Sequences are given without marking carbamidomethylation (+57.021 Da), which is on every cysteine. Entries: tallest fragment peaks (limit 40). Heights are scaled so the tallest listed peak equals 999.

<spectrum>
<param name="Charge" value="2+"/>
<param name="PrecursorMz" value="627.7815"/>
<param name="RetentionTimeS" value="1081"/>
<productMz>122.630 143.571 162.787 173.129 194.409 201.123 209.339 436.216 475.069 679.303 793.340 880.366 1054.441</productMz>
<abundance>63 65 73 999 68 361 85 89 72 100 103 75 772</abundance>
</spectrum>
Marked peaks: 436.216: y4; 679.303: y7; 793.340: y8; 880.366: y9; 1054.441: y11; 201.123: b2; 173.129: a2
Likeliest peptide: TVSSSNGGESSSR
Match confidence: highly likely, 90%
Calculated monoisotopic mass: 1253.5484 Da
Error: +0.0 ppm
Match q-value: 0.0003
Species: Homo sapiens
Residues whose order the peaks leave open: T1-V2, G7-E9, S10-R13

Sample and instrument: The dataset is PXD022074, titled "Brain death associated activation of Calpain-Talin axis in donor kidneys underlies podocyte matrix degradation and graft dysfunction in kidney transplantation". Sample organism: Homo sapiens. The sample: run type: fraction series; material: kidney cortex biopsy, pooled; fraction: gel slice 19. Enzymatic digestion was performed using trypsin. Data were collected on Q Exactive HF.